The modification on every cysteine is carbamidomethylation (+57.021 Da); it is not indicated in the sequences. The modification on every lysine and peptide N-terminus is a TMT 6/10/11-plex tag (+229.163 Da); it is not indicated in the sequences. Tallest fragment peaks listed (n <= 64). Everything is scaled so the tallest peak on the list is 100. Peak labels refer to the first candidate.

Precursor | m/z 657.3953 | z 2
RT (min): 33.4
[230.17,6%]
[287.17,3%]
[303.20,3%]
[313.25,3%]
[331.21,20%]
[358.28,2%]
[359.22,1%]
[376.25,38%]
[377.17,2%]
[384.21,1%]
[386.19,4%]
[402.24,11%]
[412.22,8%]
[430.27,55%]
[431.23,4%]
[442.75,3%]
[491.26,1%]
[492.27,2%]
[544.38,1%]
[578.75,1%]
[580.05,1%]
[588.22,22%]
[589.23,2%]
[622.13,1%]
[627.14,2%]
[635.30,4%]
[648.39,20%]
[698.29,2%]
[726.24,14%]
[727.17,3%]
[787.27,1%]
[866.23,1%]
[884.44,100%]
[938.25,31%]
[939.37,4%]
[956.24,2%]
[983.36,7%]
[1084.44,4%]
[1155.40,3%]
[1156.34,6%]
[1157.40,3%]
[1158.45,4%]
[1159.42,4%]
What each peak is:
y1 +K 376.25
y2 +D 491.26
y3 +P 588.22
y6 +PQA 884.44
y6++ 442.75
y7 +V 983.36
y7++ 492.27
b1 +T 331.21
b2 +V 430.27
b5 +PQA 726.24
b7 +PD 938.25
b2-H2O 412.22
a1 303.20
a2 402.24
a5 698.29
p-H2O++ 648.39
y1 isotope 377.17
b2 isotope 431.23
y3 isotope 589.23
b5 isotope 727.17
b7 isotope 939.37
Top hit: TVPQAPDK (confidence 99%)
Modifications: only the fixed ones
Calculated mass: 1312.7756 Da
Mass error: +0.3 ppm
Share of listed intensity explained: 85%
Bond coverage: 5 of 7
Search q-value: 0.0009
Taxon: Mus musculus
Precursor neutral mass: 1312.776 Da

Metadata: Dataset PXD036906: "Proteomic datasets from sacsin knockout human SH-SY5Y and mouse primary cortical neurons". Sampled organism(s): Mus musculus. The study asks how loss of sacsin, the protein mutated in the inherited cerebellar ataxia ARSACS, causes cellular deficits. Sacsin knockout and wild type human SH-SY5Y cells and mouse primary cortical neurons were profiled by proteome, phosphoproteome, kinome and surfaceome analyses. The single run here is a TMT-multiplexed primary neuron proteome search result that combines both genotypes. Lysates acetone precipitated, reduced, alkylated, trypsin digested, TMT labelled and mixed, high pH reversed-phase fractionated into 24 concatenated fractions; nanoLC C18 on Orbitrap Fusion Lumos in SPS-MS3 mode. Proteolysis: trypsin. Precursors were fragmented using CID. Fragments were measured at unit resolution, so match them within 0.5 m/z.